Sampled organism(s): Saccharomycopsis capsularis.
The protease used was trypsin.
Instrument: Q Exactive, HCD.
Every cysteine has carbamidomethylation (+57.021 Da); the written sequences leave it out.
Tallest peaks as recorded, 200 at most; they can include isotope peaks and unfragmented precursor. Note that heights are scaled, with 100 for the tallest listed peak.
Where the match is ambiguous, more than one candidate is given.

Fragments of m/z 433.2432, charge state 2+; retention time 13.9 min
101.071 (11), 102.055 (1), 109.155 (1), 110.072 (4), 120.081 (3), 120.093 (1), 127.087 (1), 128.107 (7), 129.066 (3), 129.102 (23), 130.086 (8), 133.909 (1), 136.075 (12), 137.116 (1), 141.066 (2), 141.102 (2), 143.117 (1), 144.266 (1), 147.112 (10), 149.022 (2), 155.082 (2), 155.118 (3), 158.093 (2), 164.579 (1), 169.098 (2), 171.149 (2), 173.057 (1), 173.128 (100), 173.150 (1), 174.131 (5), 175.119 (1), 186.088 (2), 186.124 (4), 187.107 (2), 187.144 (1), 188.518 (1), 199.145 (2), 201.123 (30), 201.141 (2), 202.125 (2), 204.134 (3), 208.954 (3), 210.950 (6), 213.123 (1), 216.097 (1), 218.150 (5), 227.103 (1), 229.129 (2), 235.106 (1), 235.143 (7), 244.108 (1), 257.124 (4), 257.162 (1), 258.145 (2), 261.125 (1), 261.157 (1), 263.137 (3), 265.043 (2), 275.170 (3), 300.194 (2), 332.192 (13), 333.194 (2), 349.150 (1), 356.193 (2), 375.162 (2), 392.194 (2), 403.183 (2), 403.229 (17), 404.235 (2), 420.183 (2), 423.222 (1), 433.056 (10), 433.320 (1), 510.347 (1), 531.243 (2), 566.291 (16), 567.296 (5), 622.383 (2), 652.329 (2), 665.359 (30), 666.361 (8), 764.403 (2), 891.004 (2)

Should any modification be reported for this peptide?
None to report.

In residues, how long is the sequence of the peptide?
Residue count: 9.

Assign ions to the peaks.
mz,ion
101.071,internal AG-CO
129.066,internal AG
129.102,y1-H2O
130.086,y1-NH3
136.075,immonium Y
147.112,y1
171.149,internal VV-CO
173.128,a2
174.131,a2 isotope
186.088,internal AGG
199.145,internal VV
201.123,b2
202.125,b2 isotope
218.150,y2
235.106,internal YA
235.143,internal VY-CO
257.124,internal AGGA
257.162,y3-H2O
258.145,y3-NH3
263.137,internal VY
275.170,y3
300.194,b3
332.192,y4
333.194,y4 isotope
349.150,internal YAGG
403.229,y5
404.235,y5 isotope
566.291,y6
567.296,y6 isotope
665.359,y7
666.361,y7 isotope

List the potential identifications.
TVVYAGGAK
ID confidence: 0.99
Next best: none

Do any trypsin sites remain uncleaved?
None.

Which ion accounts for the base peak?
mz=173.128; ion=a2; description=the first 2 residues (TV), charge 1+, minus CO